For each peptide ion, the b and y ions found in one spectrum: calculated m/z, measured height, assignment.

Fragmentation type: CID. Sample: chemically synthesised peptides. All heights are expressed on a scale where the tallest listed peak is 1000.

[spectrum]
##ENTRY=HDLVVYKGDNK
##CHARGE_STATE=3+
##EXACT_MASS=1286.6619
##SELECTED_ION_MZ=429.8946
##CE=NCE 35
M/Z,Int.,annotation
127.050,1,b2 2+
131.081,2,y2 2+
147.113,21,y1
217.106,1,y4 2+
233.126,2,b4 2+
253.093,28,b2
261.156,305,y2
281.153,20,y5 2+
282.661,2,b5 2+
362.685,26,y6 2+
364.192,3,b6 2+
366.177,32,b3
412.219,48,y7 2+
433.204,11,y4
456.751,7,b8 2+
461.753,10,y8 2+
465.246,85,b4
514.264,1000,b9 2+
518.295,30,y9 2+
561.299,40,y5
564.314,95,b5
571.285,35,b10 2+
575.809,92,y10 2+
724.362,24,y6
727.377,66,b6
823.431,7,y7
855.472,1,b7
912.494,1,b8

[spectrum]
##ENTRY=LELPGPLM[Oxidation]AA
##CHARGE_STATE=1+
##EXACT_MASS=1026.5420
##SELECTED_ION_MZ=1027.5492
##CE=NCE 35
M/Z,Int.,annotation
308.127,4,y3
356.218,1,b3
421.212,2,y4
453.271,1,b4
510.292,1,b5
518.264,54,y5
575.286,19,y6
607.345,7,b6
672.339,1000,y7
720.429,36,b7
785.423,343,y8
867.464,90,b8
914.465,2,y9
938.502,133,b9

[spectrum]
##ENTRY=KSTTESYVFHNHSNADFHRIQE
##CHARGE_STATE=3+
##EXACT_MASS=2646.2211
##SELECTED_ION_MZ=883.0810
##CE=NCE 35
M/Z,Int.,annotation
273.156,5,y4 2+
274.140,2,b5 2+
276.119,21,y2
317.182,6,b3
389.203,22,y3
399.187,22,b7 2+
415.219,29,y6 2+
418.230,54,b4
508.251,16,y8 2+
522.256,6,b9 2+
545.304,187,y4
547.272,77,b5
565.273,17,y9 2+
608.789,105,y10 2+
634.304,56,b6
647.807,84,b11 2+
677.318,174,y11 2+
682.363,237,y5
716.336,201,b12 2+
734.340,306,y12 2+
759.852,129,b13 2+
797.368,95,b7
802.869,332,y13 2+
816.874,137,b14 2+
829.432,906,y6
852.392,184,b15 2+
876.404,25,y14 2+
896.436,102,b8
909.906,485,b16 2+
925.938,271,y15 2+
944.458,222,y7
983.440,100,b17 2+
1007.469,256,y16 2+
1015.496,188,y8
1043.504,368,b9
1050.985,642,y17 2+
1051.969,449,b18 2+
1115.507,309,y18 2+
1129.538,348,y9
1166.031,418,y19 2+
1180.563,181,b10
1186.562,201,b20 2+
1216.554,878,y20 2+
1216.571,878,y10
1250.591,122,b21 2+
1260.070,1000,y21 2+
1294.606,107,b11
1353.629,126,y11
1431.665,21,b12
1467.672,55,y12
1518.697,3,b13
1604.731,32,y13
1632.740,1,b14
1751.800,10,y14
1818.804,4,b16

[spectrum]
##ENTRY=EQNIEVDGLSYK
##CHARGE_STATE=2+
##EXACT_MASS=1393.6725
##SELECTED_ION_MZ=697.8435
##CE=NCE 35
M/Z,Int.,annotation
258.108,18,b2
310.176,24,y2
372.151,19,b3
391.208,1,y7 2+
397.208,156,y3
485.235,39,b4
510.292,14,y4
512.271,2,y9 2+
567.314,106,y5
569.293,32,y10 2+
614.278,25,b5
633.322,9,y11 2+
682.341,314,y6
713.346,17,b6
781.409,300,y7
828.373,15,b7
885.395,2,b8
910.452,1000,y8
998.479,26,b9
1023.536,67,y9
1085.511,8,b10
1137.579,99,y10
1248.574,5,b11

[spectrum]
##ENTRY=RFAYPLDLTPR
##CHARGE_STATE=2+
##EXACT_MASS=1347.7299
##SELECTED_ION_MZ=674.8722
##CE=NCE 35
M/Z,Int.,annotation
272.172,29,y2
301.169,1,y5 2+
304.177,5,b2
318.169,1,b5 2+
373.219,9,y3
375.214,9,b3
406.237,3,y7 2+
432.224,4,b7 2+
486.303,662,y4
523.287,1,y9 2+
538.277,35,b4
539.290,22,b9 2+
587.816,2,b10 2+
601.330,14,y5
635.330,11,b5
714.414,4,y6
748.414,18,b6
811.467,60,y7
863.441,1000,b7
974.531,23,y8
976.525,33,b8
1045.568,34,y9
1077.573,87,b9
1174.625,11,b10
1192.636,89,y10

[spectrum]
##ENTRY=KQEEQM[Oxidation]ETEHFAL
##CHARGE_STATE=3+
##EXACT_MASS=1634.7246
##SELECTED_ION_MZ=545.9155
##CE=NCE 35
M/Z,Int.,annotation
203.139,8,y2
244.137,2,y4 2+
257.161,4,b2
258.127,6,b4 2+
322.156,8,b5 2+
350.207,9,y3
359.182,8,y6 2+
386.203,18,b3
395.674,48,b6 2+
423.703,8,y7 2+
460.195,39,b7 2+
487.266,33,y4
497.221,45,y8 2+
510.719,30,b8 2+
515.246,18,b4
561.250,9,y9 2+
575.240,5,b9 2+
616.309,26,y5
625.772,14,y10 2+
643.305,36,b5
643.770,36,b10 2+
690.293,9,y11 2+
717.304,135,b11 2+
717.357,135,y6
752.822,1000,b12 2+
790.340,6,b6
846.399,25,y7
919.383,4,b7
993.435,4,y8
1149.473,1,b9

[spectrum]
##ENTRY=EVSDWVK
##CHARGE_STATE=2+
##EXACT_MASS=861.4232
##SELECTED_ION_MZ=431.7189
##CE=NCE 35
M/Z,Int.,annotation
147.113,546,y1
229.118,64,b2
246.181,500,y2
274.147,3,y4 2+
317.663,273,y5 2+
367.198,15,y6 2+
432.261,1,y3
547.287,400,y4
617.257,30,b5
634.320,1000,y5
716.325,17,b6